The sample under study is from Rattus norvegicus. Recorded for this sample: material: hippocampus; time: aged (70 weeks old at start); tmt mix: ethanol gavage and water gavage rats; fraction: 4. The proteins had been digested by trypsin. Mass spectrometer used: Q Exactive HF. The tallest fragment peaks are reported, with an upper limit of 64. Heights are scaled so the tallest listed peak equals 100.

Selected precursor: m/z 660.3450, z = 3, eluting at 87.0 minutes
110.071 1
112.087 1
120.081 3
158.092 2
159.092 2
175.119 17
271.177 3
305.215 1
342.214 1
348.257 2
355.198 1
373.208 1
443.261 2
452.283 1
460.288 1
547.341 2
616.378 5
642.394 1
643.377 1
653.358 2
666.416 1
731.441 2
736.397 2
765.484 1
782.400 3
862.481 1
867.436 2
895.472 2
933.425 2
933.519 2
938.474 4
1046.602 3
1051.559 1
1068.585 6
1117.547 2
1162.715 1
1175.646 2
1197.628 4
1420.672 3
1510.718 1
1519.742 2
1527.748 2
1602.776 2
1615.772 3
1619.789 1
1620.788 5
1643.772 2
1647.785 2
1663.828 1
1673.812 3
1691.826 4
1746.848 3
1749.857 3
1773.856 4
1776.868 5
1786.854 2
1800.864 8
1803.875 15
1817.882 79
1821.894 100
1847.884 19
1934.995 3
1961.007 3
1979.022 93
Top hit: [TMTpro]-FSNEEIAMATVTALR plus a sodium ion in place of a proton (+21.982 Da), site not determined
Estimated confidence: probable
Other possibilities: none in contention
Neutral mass: 1978.013 Da
Fragment matches:
- imm R-NH3, 112.087
- imm F, 120.081
- y1-NH3, 158.092
- y1, 175.119
- y2-NH3, 271.177
- whole tag, 305.215
- y3-NH3, 342.214
- y4-NH3, 443.261
- b1, 452.283
- y4, 460.288
- y6-H2O, 642.394
- y6-NH3, 643.377
- b3, 653.358
- y7, 731.441
- b4, 782.400
- y8, 862.481
- b5, 933.425
- y9, 933.519
- y10, 1046.602
- b7, 1117.547
- y11, 1197.628
- b10, 1420.672
- y14-NH3, 1510.718
- b11, 1519.742
- y14, 1527.748
- b12-H2O, 1602.776
- b12, 1620.788
- a13, 1663.828
- b13-H2O, 1673.812
- b13, 1691.826
- parent, 1979.022